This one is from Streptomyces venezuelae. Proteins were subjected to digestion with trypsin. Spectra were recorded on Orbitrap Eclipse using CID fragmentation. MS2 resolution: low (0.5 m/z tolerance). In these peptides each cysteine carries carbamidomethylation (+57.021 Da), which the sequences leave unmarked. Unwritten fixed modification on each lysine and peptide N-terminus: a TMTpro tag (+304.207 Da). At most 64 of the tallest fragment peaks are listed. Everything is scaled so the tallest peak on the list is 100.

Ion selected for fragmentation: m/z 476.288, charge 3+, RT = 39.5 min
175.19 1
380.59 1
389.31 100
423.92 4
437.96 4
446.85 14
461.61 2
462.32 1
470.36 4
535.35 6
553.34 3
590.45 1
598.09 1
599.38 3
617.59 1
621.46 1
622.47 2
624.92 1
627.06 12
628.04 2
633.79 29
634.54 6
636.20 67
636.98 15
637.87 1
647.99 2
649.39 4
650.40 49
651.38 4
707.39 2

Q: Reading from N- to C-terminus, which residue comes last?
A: R = arginine.

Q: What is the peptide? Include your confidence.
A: TEDGIKR (0.98)

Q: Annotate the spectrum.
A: 389.31 = y4(2+) | 437.96 = y5-18(2+) | 446.85 = y5(2+) | 470.36 = precursor-18(3+) | 535.35 = b2 | 627.06 = b6(2+) | 650.40 = b3 | 651.38 = b3 M+1 | 707.39 = b4